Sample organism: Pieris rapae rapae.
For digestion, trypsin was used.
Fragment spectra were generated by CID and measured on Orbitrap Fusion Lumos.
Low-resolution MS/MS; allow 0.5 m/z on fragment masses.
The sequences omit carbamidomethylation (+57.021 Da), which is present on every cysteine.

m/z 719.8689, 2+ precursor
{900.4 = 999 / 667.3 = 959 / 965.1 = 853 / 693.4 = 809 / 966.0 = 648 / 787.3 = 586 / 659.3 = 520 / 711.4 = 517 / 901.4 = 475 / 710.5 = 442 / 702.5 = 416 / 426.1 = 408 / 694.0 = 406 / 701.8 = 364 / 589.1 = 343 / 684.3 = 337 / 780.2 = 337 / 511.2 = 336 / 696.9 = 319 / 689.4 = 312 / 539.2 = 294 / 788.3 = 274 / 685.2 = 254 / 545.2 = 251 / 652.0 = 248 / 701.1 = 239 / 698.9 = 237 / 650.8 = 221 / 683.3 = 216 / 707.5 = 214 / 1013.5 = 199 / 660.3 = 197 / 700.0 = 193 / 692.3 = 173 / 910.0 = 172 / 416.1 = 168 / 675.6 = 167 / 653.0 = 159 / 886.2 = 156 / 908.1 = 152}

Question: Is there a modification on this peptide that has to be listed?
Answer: No modification to report.

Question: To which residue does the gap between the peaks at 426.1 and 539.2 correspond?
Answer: The spacing comes out at 113.1. That corresponds to leucine or isoleucine (L/I), residue mass 113.1.

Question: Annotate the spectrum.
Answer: 416.1 y(3) +QIR | 545.2 y(4) +E | 659.3 y(5) +N | 787.3 y(6) +Q | 900.4 y(7) +L | 1013.5 y(8) +I | 426.1 b(3) +FDY | 539.2 b(4) +I | 780.2 b(6) +LQ | 511.2 a(4) | 660.3 y(5) isotope | 788.3 y(6) isotope | 901.4 y(7) isotope

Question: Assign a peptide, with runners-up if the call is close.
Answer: FDYILQNEQIR (99%)

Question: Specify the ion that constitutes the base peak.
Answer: m/z 900.4, ion y(7), the last 7 residues (LQNEQIR), charge 1+.

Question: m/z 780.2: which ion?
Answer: The peak at m/z 780.2 is b(6): the first 6 residues (FDYILQ), charge 1+.

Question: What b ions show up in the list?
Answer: b3, b4 and b6.